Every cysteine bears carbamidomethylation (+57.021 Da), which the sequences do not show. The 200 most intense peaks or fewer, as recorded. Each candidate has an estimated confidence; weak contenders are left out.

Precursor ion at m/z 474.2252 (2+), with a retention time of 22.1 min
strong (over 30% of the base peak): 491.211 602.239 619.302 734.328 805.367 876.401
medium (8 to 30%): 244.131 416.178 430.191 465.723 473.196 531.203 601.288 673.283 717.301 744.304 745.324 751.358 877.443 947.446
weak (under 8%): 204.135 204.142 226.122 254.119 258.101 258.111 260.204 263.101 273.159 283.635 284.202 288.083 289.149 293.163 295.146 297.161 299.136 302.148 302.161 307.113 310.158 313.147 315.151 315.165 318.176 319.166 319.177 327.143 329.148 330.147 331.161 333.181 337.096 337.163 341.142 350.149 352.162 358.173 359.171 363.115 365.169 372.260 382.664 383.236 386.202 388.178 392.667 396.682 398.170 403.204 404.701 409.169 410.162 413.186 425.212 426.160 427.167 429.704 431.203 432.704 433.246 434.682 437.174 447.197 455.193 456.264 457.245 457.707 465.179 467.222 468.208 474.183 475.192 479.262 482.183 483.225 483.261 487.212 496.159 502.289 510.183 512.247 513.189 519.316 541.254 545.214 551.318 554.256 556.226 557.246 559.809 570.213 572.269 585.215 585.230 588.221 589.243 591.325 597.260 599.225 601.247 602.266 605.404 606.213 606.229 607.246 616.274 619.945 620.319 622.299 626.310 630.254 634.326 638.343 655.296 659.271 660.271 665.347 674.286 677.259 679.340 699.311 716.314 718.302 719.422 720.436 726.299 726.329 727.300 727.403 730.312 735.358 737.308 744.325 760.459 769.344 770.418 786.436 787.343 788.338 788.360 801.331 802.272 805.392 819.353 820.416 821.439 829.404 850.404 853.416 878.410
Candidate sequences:
* AAADKDGDGK	confident
Mods: none | Formula: C37H62N12O17 | Monoisotopic mass: 946.4356 Da | Share of listed intensity explained: 45% | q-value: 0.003 | Termini: one end was not made by the enzyme | Residues the ladder does not order: none
Peak labels: 204.135 [y2], 319.166 [y3], 491.211 [y5], 619.302 [y6], 310.158 [y6++], 734.328 [y7], 805.367 [y8], 876.401 [y9], 329.148 [b4], 457.245 [b5], 572.269 [b6], 315.151 [b7++], 744.325 [b8], 801.331 [b9], 358.173 [y4-H2O], 601.288 [y6-H2O], 716.314 [y7-H2O], 717.301 [y7-NH3], 787.343 [y8-H2O], 788.338 [y8-NH3], 429.704 [y9-H2O++], 430.191 [y9-NH3++], 554.256 [b6-H2O], 726.299 [b8-H2O], 727.300 [b8-NH3], 392.667 [b9-NH3++], 947.446 [precursor], 244.131 [int DK], 258.111 [int AAD], 288.083 [int DGD], 315.165 [int ADK], 386.202 [int AADK], 416.178 [int DKDG], 718.302 [y7-NH3 M+1]

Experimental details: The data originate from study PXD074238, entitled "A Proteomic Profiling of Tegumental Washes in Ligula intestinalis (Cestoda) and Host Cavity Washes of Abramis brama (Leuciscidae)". The study characterises the host–parasite interface between Ligula intestinalis plerocercoids and their fish host, the common bream. Proteomes of tegumental washes from the parasite surface and of body cavity washes from infected and uninfected bream were compared, with each sample run in duplicate. The sample: extract: PBS wash with protease inhibitors. Peptides were produced with trypsin as the protease. Instrument used: timsTOF Pro.